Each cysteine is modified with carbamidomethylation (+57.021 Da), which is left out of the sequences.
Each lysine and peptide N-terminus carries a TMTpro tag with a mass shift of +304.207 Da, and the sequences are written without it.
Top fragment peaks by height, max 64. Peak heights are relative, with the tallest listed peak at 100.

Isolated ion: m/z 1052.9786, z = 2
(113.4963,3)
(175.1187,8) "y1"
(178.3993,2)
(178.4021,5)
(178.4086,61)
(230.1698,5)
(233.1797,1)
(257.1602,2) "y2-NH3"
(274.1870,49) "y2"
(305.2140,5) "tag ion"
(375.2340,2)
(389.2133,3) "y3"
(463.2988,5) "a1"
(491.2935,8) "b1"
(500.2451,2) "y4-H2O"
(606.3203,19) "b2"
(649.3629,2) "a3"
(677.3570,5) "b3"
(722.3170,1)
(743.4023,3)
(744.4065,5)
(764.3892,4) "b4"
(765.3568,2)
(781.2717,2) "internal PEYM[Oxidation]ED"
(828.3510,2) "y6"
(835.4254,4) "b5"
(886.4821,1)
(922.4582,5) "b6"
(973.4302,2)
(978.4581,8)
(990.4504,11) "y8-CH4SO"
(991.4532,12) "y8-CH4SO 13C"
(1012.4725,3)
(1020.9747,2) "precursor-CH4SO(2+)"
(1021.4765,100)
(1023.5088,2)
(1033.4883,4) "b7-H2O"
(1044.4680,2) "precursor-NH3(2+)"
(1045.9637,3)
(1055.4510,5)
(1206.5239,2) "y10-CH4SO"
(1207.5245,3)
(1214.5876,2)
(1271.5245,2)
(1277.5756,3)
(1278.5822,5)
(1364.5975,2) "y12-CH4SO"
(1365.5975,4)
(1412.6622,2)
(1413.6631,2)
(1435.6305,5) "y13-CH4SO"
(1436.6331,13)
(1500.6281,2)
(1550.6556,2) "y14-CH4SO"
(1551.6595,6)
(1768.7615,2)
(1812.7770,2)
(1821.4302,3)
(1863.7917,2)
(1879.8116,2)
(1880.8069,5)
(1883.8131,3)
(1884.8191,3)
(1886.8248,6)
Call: WDASASEPEYM[Oxidation]EDVR
Posterior probability: 0.99
Mods: oxidation on M11
Molecular formula: C84[13C]7H134N20[15N]2O33S
Calculated monoisotopic mass: 2103.9380 Da
Precursor error: +2.2 ppm
Protein: Mitofusin-1 (MFN1, Q8IWA4)
Protein's organism: Homo sapiens
Neutral mass: 2103.943 Da
Residues the ladder does not order: E7-E9, Y10-E12

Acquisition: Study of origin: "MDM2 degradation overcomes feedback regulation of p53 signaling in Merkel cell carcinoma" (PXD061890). The sample derives from Homo sapiens. Proteolysis was carried out with trypsin. Instrument used: Orbitrap Fusion Lumos. Fragmentation used: HCD.